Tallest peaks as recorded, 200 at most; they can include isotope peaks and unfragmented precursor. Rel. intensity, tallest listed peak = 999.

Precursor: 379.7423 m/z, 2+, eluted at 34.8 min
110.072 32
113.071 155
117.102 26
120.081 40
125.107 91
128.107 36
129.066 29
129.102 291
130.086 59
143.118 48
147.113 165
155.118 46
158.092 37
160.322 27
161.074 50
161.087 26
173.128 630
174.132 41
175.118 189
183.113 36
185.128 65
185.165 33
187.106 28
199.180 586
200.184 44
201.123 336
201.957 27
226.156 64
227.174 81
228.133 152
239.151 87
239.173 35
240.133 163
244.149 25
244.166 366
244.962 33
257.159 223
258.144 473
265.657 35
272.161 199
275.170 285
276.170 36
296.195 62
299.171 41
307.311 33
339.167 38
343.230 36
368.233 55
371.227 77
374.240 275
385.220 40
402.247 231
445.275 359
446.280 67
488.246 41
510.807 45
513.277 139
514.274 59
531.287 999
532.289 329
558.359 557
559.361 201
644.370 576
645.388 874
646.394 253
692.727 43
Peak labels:
m/z 147.113: y_1
m/z 275.170: y_2
m/z 374.240: y_3
m/z 445.275: y_4
m/z 558.359: y_5
m/z 645.388: y_6
m/z 201.123: b_2
m/z 129.102: y_1-H2O
m/z 130.086: y_1-NH3
m/z 257.159: y_2-H2O
m/z 258.144: y_2-NH3
m/z 183.113: b_2-H2O
m/z 296.195: b_3-H2O
m/z 173.128: a_2
m/z 371.227: parent-NH3++
m/z 185.128: internal-LA
m/z 228.133: internal-VQ
m/z 272.161: internal-SLA
m/z 299.171: internal-AVQ
m/z 174.132: a_2 isotope
m/z 446.280: y_4 isotope
m/z 559.361: y_5 isotope
m/z 646.394: y_6 isotope
Top candidate: LSLAVQK, near certain, 99%
Mods: none
Formula: C34H63N9O10
Calculated monoisotopic mass: 757.4698 Da
Share of listed intensity explained: 53%
Protein's organism: Homo sapiens
Neutral mass: 757.470 Da

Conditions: Organism: Homo sapiens. The proteins had been digested by trypsin. The spectra were recorded with HCD fragmentation.